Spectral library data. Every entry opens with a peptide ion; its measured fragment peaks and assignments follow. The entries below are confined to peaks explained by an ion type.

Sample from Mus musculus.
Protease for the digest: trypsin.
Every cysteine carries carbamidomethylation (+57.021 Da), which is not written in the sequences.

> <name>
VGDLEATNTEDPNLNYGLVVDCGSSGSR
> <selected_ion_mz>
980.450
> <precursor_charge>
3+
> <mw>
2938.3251
mass=136.076 ab=0.20 ann=immonium Y
mass=175.119 ab=0.10 ann=y1+
mass=212.103 ab=0.18 ann=internal PN
mass=272.125 ab=0.14 ann=b3+
mass=278.113 ab=0.11 ann=internal NY
mass=325.187 ab=0.07 ann=internal PNL
mass=335.136 ab=0.08 ann=internal NYG
mass=406.206 ab=0.08 ann=y4+
mass=439.230 ab=0.11 ann=internal PNLN
mass=514.250 ab=0.12 ann=b5+
mass=550.257 ab=0.16 ann=y6+
mass=585.287 ab=0.14 ann=b6+
mass=602.295 ab=0.08 ann=internal PNLNY
mass=668.323 ab=0.11 ann=b7-H2O+
mass=710.287 ab=0.53 ann=y7+
mass=800.377 ab=0.07 ann=b8+
mass=825.314 ab=0.72 ann=y8+
mass=924.383 ab=1.00 ann=y9+
mass=1023.451 ab=0.71 ann=y10+
mass=1030.471 ab=0.08 ann=b10+
mass=1136.537 ab=0.14 ann=y11+
mass=1145.495 ab=0.25 ann=b11+
mass=1193.556 ab=0.53 ann=y12+
mass=1469.684 ab=0.07 ann=b14+
mass=1470.664 ab=0.17 ann=y14+
Conf.: confident, 99%